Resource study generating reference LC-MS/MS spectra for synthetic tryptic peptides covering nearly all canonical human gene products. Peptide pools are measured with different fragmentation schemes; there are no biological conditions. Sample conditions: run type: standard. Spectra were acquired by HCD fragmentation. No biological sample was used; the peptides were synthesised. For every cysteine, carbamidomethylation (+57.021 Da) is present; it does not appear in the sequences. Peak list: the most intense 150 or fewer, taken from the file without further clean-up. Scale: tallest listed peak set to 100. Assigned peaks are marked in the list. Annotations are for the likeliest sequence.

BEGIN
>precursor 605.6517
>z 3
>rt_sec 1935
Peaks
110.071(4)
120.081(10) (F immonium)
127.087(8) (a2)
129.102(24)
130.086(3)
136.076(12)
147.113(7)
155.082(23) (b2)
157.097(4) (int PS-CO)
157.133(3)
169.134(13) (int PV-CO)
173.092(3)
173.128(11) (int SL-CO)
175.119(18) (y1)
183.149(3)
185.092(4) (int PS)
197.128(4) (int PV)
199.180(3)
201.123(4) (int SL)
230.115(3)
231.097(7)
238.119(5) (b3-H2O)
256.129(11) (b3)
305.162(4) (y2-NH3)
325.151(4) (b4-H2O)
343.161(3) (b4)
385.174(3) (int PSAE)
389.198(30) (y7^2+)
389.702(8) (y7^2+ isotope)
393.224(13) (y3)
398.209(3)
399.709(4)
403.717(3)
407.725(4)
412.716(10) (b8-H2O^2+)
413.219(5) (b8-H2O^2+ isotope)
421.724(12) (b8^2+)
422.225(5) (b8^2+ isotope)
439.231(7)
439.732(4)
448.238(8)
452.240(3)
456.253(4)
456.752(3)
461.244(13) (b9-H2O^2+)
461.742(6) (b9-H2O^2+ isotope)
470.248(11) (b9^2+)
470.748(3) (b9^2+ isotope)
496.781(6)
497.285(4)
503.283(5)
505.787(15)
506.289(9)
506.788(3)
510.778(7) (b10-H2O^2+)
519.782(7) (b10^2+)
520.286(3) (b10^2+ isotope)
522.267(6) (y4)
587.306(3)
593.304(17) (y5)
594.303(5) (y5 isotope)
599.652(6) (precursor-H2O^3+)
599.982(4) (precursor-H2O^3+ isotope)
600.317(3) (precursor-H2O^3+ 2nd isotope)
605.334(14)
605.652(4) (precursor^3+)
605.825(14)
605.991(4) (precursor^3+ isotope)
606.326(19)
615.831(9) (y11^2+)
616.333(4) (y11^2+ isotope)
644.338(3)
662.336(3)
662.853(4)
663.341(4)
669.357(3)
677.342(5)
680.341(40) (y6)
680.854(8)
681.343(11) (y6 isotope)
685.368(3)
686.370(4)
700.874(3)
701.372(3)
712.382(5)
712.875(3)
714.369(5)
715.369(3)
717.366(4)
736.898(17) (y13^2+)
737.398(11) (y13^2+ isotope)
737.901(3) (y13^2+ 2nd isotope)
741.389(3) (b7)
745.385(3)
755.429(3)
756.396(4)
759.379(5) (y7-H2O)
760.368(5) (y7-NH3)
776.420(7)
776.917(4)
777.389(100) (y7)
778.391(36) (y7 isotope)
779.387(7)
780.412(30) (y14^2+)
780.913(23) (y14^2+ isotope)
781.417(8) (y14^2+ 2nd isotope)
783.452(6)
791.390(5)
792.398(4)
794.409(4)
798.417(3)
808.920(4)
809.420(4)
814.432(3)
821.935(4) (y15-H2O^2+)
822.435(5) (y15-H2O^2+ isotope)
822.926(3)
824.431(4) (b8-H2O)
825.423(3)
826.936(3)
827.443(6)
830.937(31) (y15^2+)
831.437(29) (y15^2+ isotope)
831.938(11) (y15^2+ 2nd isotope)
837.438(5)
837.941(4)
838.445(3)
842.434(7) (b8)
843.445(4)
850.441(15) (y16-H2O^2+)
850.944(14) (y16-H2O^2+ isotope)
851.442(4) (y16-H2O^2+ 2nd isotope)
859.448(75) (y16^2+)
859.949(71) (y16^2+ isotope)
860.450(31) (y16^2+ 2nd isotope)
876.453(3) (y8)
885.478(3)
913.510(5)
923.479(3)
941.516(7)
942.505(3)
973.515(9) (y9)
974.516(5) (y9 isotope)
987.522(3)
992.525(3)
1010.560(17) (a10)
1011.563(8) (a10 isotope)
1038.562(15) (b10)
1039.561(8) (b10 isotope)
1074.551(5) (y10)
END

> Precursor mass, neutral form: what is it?
It comes to 1813.933 Da, via (m/z − 1.00728) × 3.

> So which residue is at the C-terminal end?
R, that is, arginine.

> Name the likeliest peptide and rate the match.
PGTSLERTPVPSAEAFR (confident, 99%)

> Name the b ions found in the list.
b2, b3, b4, b7, b8, b9 and b10.

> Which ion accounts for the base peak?
That peak, m/z 777.389, is y7: the last 7 residues (PSAEAFR), charge 1+.